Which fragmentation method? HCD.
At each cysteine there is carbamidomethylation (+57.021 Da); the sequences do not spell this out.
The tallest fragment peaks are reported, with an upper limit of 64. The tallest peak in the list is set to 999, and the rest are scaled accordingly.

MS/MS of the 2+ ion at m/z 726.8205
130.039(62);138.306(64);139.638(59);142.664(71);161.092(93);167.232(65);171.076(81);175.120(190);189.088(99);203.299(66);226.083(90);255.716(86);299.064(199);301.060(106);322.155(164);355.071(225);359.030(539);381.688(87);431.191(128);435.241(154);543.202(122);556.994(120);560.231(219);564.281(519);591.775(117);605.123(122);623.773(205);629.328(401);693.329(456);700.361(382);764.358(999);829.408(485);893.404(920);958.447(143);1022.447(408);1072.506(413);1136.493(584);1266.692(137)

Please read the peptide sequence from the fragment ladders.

The precursor, m/z 726.8205 with charge state 2+, has neutral mass 1451.626 Da.

Stepping through the y ions from the C-terminus, beginning from water plus a proton (19.018):
y1 175.120: +156.102 = R
y2 322.155: +147.035 = M(+15.99)
y3 435.241: +113.086 = L/I
y4 564.281: +129.040 = E
y5 693.329: +129.048 = E
y6 764.358: +71.029 = A
y7 893.404: +129.046 = E
y8 1022.447: +129.043 = E
y9 1136.493: +114.046 = N
Subtract the last y ion from the whole peptide (MH+): 316.14 = tentatively C(+57.02) + R, order unknown

b series, read from the N-terminus, starting from a proton (1.007):
b2 189.088: +188.081 = tentatively G + M, or S + T, order unknown
b4 431.191: +242.103 = tentatively N + Q, order unknown
b5 560.231: +129.040 = E

Given the precursor mass, the b ion at 189.088 and the y ion at 1136.493 break bonds that are 128.06 apart: Q

These steps get as far as [gap 188.081]QNEEAEELM[+15.9949]R, leaving the gaps open. Read L as L or I.

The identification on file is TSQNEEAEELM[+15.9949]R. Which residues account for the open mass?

Gap 188.081 -> TS (188.080)
Total: 1451.620 Da calculated, 1451.626 Da from the precursor.

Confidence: 99%
Explained peaks:
161.092 → a2
171.076 → b2-H2O
175.120 → y1
189.088 → b2
322.155 → y2
431.191 → b4
435.241 → y3
543.202 → b5-NH3
560.231 → b5
564.281 → y4
623.773 → y10-H2O++
629.328 → y5-CH4SO
693.329 → y5
700.361 → y6-CH4SO
764.358 → y6
829.408 → y7-CH4SO
893.404 → y7
958.447 → y8-CH4SO
1022.447 → y8
1136.493 → y9